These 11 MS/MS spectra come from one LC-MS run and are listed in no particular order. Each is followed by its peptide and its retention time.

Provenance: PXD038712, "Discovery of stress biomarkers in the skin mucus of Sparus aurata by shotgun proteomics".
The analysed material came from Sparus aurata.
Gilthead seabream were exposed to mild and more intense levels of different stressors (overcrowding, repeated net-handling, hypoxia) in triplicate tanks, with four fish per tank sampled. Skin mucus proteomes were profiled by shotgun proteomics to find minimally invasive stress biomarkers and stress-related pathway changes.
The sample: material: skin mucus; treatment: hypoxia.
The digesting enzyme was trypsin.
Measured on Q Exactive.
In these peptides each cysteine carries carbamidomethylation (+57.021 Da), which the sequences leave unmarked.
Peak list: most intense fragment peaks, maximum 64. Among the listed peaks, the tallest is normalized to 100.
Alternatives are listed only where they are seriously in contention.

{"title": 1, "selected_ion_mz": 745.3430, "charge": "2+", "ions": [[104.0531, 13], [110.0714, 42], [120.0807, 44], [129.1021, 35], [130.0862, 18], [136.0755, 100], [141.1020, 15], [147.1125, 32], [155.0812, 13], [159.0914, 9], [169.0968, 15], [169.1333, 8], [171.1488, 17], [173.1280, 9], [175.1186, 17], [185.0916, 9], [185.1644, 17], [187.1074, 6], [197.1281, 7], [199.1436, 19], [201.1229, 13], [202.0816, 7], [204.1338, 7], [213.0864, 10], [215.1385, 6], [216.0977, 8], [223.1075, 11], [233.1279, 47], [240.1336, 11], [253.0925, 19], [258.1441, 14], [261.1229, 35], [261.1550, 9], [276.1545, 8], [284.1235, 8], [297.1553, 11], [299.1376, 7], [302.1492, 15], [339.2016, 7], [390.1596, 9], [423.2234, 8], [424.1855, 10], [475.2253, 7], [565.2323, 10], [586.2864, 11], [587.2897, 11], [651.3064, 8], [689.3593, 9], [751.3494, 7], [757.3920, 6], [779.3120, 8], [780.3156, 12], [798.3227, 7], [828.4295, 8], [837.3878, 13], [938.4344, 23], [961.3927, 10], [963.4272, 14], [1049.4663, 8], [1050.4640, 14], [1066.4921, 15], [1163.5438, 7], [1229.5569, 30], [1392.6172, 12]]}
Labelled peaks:
120.08,imm(F)
136.08,imm(Y)
159.09,imm(W)
175.12,y(1)
233.13,a(2)
261.12,b(2)
424.19,b(3)
651.31,y(5)
837.39,y(6)
938.43,y(7)
1049.47,y(8)-NH3
1066.49,y(8)
1229.56,y(9)
1392.62,y(10)
Likeliest peptide: PYYQTWEEFAR
Est. probability: 0.99
Eluted at 112.7 min

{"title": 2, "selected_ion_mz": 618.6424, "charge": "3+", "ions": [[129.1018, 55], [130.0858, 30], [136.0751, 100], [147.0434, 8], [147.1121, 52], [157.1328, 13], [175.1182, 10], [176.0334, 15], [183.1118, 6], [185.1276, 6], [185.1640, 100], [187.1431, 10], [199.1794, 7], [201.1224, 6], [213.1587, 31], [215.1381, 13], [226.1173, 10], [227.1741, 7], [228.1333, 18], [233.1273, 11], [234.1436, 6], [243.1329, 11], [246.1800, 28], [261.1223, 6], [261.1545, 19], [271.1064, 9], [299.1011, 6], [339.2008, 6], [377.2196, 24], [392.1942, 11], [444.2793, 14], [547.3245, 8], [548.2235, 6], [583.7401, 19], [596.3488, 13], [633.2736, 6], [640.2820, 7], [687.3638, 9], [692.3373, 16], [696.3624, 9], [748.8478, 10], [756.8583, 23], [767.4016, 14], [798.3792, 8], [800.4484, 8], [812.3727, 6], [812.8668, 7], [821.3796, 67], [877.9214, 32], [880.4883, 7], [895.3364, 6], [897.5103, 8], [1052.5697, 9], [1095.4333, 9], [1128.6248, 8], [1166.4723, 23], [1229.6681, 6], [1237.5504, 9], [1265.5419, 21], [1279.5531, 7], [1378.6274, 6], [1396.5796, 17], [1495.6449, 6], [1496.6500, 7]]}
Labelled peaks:
129.10,y(1)-H2O
130.09,y(1)-NH3
136.08,imm(Y)
147.11,y(1)
185.16,a(2)
213.16,b(2)
215.14,int. LE-CO
243.13,int. LE
246.18,y(2)
377.22,y(3)
547.32,y(5)
692.34,y(11)²⁺
756.86,y(12)²⁺
812.37,y(13)-H2O²⁺
812.87,y(13)-NH3²⁺
821.38,y(13)²⁺
877.92,y(14)²⁺
1378.63,b(11)
Likeliest peptide: VLEEMREQYEAVMVK
Est. probability: 0.99
Eluted at 95.5 min

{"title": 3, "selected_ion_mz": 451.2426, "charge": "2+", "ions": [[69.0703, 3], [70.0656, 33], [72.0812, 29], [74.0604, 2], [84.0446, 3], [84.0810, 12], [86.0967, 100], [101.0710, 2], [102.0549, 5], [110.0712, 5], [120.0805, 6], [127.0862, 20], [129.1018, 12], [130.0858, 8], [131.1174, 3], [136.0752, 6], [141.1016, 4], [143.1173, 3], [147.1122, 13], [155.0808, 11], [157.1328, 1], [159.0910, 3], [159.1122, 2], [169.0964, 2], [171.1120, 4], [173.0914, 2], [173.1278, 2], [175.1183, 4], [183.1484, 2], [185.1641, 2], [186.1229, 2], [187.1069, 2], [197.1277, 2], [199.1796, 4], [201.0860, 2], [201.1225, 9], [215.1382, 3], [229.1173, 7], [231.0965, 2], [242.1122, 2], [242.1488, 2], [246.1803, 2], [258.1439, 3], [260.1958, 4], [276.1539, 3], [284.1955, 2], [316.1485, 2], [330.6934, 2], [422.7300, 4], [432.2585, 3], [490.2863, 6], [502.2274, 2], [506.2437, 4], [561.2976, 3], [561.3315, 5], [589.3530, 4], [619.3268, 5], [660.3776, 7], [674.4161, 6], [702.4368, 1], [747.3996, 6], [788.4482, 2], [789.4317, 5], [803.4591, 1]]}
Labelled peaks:
70.07,imm(P)
72.08,imm(V)
84.04,imm(E-H2O)
84.08,imm(K-NH3)
102.05,imm(E)
127.09,a(2)
129.10,y(1)-H2O
130.09,y(1)-NH3
147.11,y(1)
155.08,b(2)
159.09,imm(W)
242.11,b(3)
246.18,y(2)
316.15,int. SVE
422.73,y(7)²⁺
432.26,y(3)
502.23,int. SVEW
561.30,y(4)
747.40,y(6)
Likeliest peptide: GPSVEWVK
Est. probability: 0.99
Eluted at 50.2 min

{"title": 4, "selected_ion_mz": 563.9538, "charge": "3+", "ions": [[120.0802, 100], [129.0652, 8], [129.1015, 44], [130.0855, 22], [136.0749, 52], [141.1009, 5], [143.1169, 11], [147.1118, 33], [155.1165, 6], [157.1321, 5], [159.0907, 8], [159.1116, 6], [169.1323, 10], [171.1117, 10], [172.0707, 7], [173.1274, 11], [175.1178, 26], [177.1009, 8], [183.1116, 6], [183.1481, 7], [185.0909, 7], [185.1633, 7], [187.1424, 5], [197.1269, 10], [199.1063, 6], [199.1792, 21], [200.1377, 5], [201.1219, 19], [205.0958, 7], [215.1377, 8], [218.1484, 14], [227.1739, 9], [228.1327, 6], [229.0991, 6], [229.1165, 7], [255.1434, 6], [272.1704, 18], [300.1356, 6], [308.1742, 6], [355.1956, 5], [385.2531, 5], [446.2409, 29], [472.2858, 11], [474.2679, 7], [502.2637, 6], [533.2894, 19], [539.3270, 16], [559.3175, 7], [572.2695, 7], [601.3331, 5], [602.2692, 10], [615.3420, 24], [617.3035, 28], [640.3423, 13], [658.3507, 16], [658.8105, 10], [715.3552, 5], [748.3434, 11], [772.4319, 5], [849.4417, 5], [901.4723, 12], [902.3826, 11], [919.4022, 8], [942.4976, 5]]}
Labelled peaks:
120.08,imm(F)
129.10,y(1)-H2O
130.09,y(1)-NH3
147.11,y(1)
169.13,int. PV-CO
171.11,a(2)
172.07,int. GN
177.10,int. GF-CO
197.13,int. PV
199.11,b(2)
200.14,y(2)-H2O
201.12,y(2)-NH3
205.10,int. GF
218.15,y(2)
228.13,int. GLG
229.10,int. PM
300.14,int. PMA
355.20,b(4)
446.24,y(4)
474.27,a(5)
502.26,b(5)
601.33,b(6)
617.30,y(6)
640.34,b(7)-H2O
658.35,b(7)
748.34,y(7)
902.38,y(9)-NH3
919.40,y(9)
942.50,b(10)
Likeliest peptide: TPVGFVGLGNMGNPMAK
Est. probability: 0.99
Eluted at 118.3 min

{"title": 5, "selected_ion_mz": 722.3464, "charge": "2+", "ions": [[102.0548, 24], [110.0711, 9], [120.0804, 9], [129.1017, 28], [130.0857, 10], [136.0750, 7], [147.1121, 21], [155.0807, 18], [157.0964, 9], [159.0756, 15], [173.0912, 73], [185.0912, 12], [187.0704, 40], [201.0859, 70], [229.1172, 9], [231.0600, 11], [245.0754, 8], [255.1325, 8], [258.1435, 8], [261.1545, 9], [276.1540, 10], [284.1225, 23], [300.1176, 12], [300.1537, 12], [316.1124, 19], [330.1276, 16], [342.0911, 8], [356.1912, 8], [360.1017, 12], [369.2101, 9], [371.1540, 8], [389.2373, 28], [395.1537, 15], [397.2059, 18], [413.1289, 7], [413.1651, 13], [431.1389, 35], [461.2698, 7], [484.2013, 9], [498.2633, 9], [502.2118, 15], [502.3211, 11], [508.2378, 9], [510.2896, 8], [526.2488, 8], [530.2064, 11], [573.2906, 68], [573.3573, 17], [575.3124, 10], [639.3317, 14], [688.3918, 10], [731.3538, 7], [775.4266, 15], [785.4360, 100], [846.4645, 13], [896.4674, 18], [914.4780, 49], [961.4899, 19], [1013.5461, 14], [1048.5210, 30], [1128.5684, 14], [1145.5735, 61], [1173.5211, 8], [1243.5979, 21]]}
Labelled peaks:
102.05,imm(E)
129.10,y(1)-H2O
130.09,y(1)-NH3
147.11,y(1)
159.08,int. DA-CO
173.09,a(2)
187.07,int. DA
201.09,b(2)
229.12,int. VE
231.06,int. DD
245.08,int. ED
258.14,y(2)-H2O
276.15,y(2)
284.12,int. PDA
300.15,int. DAI
316.11,b(3)
330.13,int. DDV
342.09,int. EDD-H2O
360.10,int. EDD
389.24,y(3)
397.21,int. PDAI
413.13,b(4)-H2O
413.17,int. EPDA
431.14,b(4)
502.21,a(5)
502.32,y(4)
510.29,int. PDAIL
530.21,b(5)
573.36,y(5)
639.33,int. PDAILE
785.44,y(7)
896.47,y(8)-H2O
914.48,y(8)
1013.55,y(9)
1128.57,y(10)
1243.60,y(11)
Likeliest peptide: AEDDVEPDAILEK
Est. probability: 0.99
Eluted at 75.3 min

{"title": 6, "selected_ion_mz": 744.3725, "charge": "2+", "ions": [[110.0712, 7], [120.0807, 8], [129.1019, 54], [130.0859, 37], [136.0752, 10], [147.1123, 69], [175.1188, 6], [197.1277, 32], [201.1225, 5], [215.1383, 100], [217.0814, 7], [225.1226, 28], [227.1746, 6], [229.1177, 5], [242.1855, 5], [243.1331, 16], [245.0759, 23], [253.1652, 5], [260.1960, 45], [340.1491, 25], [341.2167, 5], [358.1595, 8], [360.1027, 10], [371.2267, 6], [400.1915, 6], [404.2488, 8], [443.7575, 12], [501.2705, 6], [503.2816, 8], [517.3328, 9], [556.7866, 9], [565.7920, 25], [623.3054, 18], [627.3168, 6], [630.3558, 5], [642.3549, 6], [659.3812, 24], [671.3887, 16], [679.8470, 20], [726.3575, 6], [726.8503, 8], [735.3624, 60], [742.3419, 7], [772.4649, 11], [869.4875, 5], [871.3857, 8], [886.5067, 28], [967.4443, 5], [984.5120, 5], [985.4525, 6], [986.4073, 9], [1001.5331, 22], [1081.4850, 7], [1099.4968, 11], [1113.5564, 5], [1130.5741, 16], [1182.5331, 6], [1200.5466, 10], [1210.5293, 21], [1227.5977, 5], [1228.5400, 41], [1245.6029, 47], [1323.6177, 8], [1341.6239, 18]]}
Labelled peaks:
129.10,y(1)-H2O
130.09,y(1)-NH3
147.11,y(1)
201.12,int. LD-CO
215.14,a(2)
217.08,int. DE-CO
225.12,b(2)-H2O
229.12,int. LD
242.19,y(2)-H2O
243.13,b(2)
245.08,int. DE
260.20,y(2)
340.15,b(3)-H2O
358.16,b(3)
360.10,int. DED
371.23,y(3)-H2O
400.19,int. RNE
443.76,y(7)²⁺
501.27,y(8)²⁺
503.28,y(4)
556.79,y(9)-H2O²⁺
565.79,y(9)²⁺
623.31,y(10)²⁺
642.35,y(5)-NH3
659.38,y(5)
679.85,y(11)²⁺
735.36,precursor-H2O²⁺
772.46,y(6)
869.49,y(7)-NH3
886.51,y(7)
967.44,b(8)-H2O
984.51,y(8)-NH3
985.45,b(8)
1001.53,y(8)
1081.49,b(9)-H2O
1099.50,b(9)
1113.56,y(9)-NH3
1130.57,y(9)
1200.55,a(10)
1210.53,b(10)-H2O
1227.60,y(10)-H2O
1228.54,b(10)
1245.60,y(10)
1323.62,b(11)-H2O
1341.62,b(11)
Likeliest peptide: ELDEDNIRNELK
Est. probability: 0.99
Eluted at 57.4 min

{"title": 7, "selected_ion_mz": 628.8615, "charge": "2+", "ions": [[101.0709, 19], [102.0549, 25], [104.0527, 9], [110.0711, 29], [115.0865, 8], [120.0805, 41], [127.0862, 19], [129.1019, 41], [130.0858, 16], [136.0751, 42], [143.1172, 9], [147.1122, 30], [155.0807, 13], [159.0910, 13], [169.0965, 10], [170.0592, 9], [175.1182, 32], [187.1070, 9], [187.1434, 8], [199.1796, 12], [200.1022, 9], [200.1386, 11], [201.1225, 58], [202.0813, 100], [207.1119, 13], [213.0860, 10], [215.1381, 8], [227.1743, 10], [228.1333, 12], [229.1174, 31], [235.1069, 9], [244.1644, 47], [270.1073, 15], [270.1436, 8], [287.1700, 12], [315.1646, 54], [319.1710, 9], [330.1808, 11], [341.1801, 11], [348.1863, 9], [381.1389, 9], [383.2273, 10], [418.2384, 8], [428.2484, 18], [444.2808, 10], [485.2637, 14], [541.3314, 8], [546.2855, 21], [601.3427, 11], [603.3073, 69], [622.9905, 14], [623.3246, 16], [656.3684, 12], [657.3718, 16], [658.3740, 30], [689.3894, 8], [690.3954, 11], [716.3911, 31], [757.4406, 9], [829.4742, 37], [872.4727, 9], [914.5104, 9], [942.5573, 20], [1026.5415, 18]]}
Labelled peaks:
129.10,y(1)-H2O
130.09,y(1)-NH3
147.11,y(1)
187.11,y(2)-NH3
202.08,b(2)
287.17,a(3)
315.16,b(3)
348.19,y(4)
428.25,b(4)
541.33,b(5)
546.29,y(6)
603.31,y(7)
716.39,y(8)
829.47,y(9)
942.56,y(10)
Likeliest peptide: SNIILLGPTGSGK
Est. probability: 0.99
Probable second peptide in the scan: VEGPDVDVSLPK, 2+, precursor 627.83. Ions: b(2) 229.12, y(2) 244.16, y(4) 444.28, y(6) 658.37, y(7) 757.44, y(8) 872.47, y(10) 1026.54
Eluted at 76.4 min

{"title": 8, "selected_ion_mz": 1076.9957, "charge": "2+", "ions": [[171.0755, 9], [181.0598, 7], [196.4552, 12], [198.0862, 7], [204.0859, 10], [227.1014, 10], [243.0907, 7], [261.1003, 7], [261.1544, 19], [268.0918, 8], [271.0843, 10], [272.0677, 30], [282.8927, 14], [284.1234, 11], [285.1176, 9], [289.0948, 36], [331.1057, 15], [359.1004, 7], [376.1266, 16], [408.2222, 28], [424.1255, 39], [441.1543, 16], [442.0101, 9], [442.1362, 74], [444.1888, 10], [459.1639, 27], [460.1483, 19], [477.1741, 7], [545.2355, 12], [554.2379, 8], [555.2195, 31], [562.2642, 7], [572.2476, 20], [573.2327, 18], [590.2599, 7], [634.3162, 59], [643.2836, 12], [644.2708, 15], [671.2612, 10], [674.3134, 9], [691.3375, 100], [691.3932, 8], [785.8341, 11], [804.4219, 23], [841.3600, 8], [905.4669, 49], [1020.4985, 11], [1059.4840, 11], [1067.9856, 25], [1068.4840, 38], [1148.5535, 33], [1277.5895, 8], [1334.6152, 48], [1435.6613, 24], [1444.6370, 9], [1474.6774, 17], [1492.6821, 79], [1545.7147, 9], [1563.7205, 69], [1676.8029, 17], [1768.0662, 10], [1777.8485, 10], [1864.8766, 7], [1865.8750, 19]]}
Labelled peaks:
227.10,int. PE
261.10,a(2)
261.15,y(2)
271.08,b(2)-H2O
272.07,b(2)-NH3
284.12,int. GPE
289.09,b(2)
359.10,b(3)-NH3
376.13,b(3)
408.22,y(3)
459.16,b(4)-H2O
460.15,b(4)-NH3
477.17,b(4)
562.26,a(5)
572.25,b(5)-H2O
573.23,b(5)-NH3
590.26,b(5)
634.32,y(5)
643.28,b(6)-H2O
644.27,b(6)-NH3
674.31,y(6)-NH3
691.34,y(6)
804.42,y(7)
905.47,y(8)
1020.50,y(9)
1067.99,precursor-H2O²⁺
1068.48,precursor-NH3²⁺
1148.55,y(11)
1277.59,y(12)
1334.62,y(13)
1435.66,y(14)
1444.64,b(15)-H2O
1474.68,y(15)-H2O
1492.68,y(15)
1545.71,y(16)-H2O
1563.72,y(16)
1676.80,y(17)
1777.85,y(18)
1864.88,y(19)
Likeliest peptide: QCSTLAGTGEAGDTLGPEFNK
Est. probability: 0.99
Eluted at 80.4 min

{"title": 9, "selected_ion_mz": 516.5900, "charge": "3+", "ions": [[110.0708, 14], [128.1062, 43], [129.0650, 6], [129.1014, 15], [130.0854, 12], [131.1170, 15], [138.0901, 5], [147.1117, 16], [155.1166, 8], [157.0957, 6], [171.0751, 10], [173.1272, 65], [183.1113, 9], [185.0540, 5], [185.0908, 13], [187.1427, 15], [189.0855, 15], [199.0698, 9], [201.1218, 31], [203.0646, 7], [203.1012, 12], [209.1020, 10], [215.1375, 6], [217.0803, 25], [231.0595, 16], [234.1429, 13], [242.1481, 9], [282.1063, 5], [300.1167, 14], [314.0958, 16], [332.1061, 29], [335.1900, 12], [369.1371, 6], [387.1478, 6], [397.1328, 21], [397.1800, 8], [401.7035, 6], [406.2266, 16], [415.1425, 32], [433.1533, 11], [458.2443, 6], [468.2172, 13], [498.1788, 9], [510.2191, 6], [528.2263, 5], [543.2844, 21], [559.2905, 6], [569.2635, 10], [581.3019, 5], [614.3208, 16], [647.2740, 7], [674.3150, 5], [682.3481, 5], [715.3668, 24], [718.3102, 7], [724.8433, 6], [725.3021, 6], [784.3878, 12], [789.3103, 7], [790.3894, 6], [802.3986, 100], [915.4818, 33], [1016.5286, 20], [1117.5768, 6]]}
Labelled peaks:
110.07,imm(H)
129.10,y(1)-H2O
130.09,y(1)-NH3
147.11,y(1)
171.08,int. ST-H2O
173.13,a(2)
183.11,b(2)-H2O
185.09,int. TT-H2O
187.14,int. TI-CO
189.09,int. ST
199.07,int. TD-H2O
201.12,b(2)
203.06,int. DD-CO
203.10,int. TT
209.10,int. AH
215.14,int. TI
217.08,int. TD
231.06,int. DD
234.14,y(2)
314.10,int. TDD-H2O
332.11,int. TDD
335.19,y(3)
397.18,int. STAH
401.70,y(8)²⁺
406.23,y(4)
433.15,int. TDDT
458.24,y(9)²⁺
543.28,y(5)
559.29,y(11)²⁺
614.32,y(6)
674.32,y(13)²⁺
715.37,y(7)
724.84,y(14)²⁺
784.39,y(8)-H2O
802.40,y(8)
915.48,y(9)
1016.53,y(10)
1117.58,y(11)
Likeliest peptide: VTDDTTISTAHATSK
Est. probability: 0.99
Eluted at 21.1 min

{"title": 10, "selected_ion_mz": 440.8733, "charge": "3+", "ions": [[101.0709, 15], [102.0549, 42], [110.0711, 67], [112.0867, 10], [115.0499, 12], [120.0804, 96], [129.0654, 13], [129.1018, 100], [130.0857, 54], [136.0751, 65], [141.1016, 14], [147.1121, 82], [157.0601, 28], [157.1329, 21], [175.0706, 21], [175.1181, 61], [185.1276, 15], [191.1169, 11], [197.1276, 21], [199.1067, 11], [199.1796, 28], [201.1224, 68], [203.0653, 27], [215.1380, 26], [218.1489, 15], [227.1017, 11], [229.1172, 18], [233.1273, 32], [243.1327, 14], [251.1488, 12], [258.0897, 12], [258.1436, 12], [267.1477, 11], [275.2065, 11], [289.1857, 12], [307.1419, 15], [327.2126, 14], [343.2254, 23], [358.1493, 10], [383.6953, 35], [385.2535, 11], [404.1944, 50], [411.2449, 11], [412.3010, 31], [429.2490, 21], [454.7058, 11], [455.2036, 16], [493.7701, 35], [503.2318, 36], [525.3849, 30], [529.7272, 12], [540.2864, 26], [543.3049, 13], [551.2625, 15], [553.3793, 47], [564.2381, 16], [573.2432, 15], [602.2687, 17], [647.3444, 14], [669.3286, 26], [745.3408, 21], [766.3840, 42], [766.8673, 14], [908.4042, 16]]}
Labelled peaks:
110.07,imm(H)
120.08,imm(F)
129.10,y(1)-H2O
130.09,y(1)-NH3
136.08,imm(Y)
147.11,y(1)
175.07,a(2)
203.07,b(2)
307.14,y(2)
358.15,int. YGH
404.19,y(3)
454.71,y(7)²⁺
455.20,int. PYGH
503.23,y(8)²⁺
551.26,y(4)
602.27,int. PYGHF
745.34,y(6)
908.40,y(7)
Likeliest peptide: SDIPYGHFPCK
Est. probability: 0.99
Eluted at 54.4 min

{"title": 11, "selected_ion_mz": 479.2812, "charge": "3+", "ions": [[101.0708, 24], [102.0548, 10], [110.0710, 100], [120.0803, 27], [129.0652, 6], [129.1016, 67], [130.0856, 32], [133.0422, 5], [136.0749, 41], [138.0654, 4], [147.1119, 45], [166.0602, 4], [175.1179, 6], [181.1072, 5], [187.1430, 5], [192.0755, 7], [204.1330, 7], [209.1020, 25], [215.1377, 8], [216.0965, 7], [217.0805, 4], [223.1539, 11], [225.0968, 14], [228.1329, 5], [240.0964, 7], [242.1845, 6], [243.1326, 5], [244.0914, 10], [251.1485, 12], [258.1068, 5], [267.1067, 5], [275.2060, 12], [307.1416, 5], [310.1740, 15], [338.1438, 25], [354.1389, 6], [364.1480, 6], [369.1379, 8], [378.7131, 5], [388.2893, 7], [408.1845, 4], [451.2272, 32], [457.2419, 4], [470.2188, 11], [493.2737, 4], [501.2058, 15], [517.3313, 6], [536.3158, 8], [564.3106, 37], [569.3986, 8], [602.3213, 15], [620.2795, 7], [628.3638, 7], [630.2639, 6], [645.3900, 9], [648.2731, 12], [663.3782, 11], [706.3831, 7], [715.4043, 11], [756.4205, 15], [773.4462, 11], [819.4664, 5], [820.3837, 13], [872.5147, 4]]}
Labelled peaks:
101.07,imm(Q)
102.05,imm(E)
110.07,imm(H)
129.10,y(1)-H2O
130.09,y(1)-NH3
147.11,y(1)
181.11,a(2)
209.10,b(2)
215.14,int. EL-CO
228.13,int. VQ
240.10,int. QE-H2O
242.18,int. IK
243.13,int. EL
258.11,int. QE
267.11,int. HE
275.21,y(2)
338.14,b(3)
378.71,y(6)-NH3²⁺
388.29,y(3)
451.23,b(4)
493.27,int. HELL
517.33,y(4)
536.32,a(5)
564.31,b(5)
628.36,y(5)-NH3
645.39,y(5)
663.38,b(6)
756.42,y(6)-NH3
773.45,y(6)
872.51,y(7)
Likeliest peptide: AHELLVQQEIKK
Est. probability: 0.99
Probable second peptide in the scan: HSEFFYK, 2+, precursor 479.23. Ions: b(2) 225.10, y(2) 310.17, b(3) 354.14, y(3) 457.24, b(4) 501.21, b(5) 648.27, y(6) 820.38
Eluted at 37.8 min